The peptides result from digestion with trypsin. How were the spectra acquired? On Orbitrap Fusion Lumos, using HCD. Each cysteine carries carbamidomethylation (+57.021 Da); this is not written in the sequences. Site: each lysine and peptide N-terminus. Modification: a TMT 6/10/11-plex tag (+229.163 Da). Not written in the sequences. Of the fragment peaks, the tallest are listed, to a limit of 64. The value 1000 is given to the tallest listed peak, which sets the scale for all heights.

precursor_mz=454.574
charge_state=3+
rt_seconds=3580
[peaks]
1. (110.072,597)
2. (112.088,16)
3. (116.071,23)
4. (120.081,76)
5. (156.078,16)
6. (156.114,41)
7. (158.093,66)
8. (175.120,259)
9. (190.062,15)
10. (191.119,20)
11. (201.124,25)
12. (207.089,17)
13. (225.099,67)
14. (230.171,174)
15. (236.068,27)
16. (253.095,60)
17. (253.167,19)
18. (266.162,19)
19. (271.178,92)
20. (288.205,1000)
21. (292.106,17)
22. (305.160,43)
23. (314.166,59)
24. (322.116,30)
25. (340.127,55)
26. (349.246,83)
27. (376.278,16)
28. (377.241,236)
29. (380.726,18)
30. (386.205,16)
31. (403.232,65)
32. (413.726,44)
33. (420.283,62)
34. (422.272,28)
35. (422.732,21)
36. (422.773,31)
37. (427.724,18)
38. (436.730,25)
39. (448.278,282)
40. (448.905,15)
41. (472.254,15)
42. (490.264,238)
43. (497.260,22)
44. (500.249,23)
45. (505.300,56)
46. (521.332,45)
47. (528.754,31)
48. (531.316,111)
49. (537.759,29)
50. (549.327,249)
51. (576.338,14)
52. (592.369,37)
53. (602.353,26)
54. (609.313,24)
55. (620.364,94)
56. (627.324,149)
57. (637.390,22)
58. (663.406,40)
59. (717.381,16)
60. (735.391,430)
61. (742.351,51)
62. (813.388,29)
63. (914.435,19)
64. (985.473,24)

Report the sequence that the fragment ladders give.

The precursor sits at m/z 454.574 with charge 3+, so the neutral mass is 1360.700 Da.

y series | from C-terminus | start H2O + H+ (19.018):
y1 175.120: +156.102 = R
y2 288.205: +113.085 = L/I
y3 403.232: +115.027 = D
y4 490.264: +87.032 = S
y5 627.324: +137.060 = H
y6 742.351: +115.027 = D
y7 813.388: +71.037 = A
y8 914.435: +101.047 = T
y9 985.473: +71.038 = A
Spacing between the final y ion and MH+: 376.23 = F with the terminal +229.16

b ions in order from the N-terminus, measured from a proton (1.007):
b1 377.241: +376.234 = F with the terminal +229.16
b2 448.278: +71.037 = A
b3 549.327: +101.049 = T
b4 620.364: +71.037 = A
b5 735.391: +115.027 = D

Peptide match FATADHSDLR; calc. mass 1360.694 Da. Note that the steps do not separate L from I.

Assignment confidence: confident
Assigned peaks: 175.120 is y(1), 288.205 is y(2), 403.232 is y(3), 490.264 is y(4), 627.324 is y(5), 314.166 is y(5)^2, 742.351 is y(6), 813.388 is y(7), 914.435 is y(8), 985.473 is y(9), 377.241 is b(1), 448.278 is b(2), 549.327 is b(3), 620.364 is b(4), 735.391 is b(5), 436.730 is b(6)^2, 537.759 is b(8)^2, 158.093 is y(1)-17, 271.178 is y(2)-17, 386.205 is y(3)-17, 472.254 is y(4)-18, 609.313 is y(5)-18, 305.160 is y(5)-18^2, 531.316 is b(3)-18, 602.353 is b(4)-18, 717.381 is b(5)-18, 427.724 is b(6)-18^2, 528.754 is b(8)-18^2, 349.246 is a(1), 420.283 is a(2), 521.332 is a(3), 592.369 is a(4), 207.089 is int HS-18, 225.099 is int HS, 253.095 is int DH, 322.116 is int DHS-18, 340.127 is int DHS, 110.072 is imm(H), 112.088 is imm(R-17), 120.081 is imm(F), 230.171 is whole tag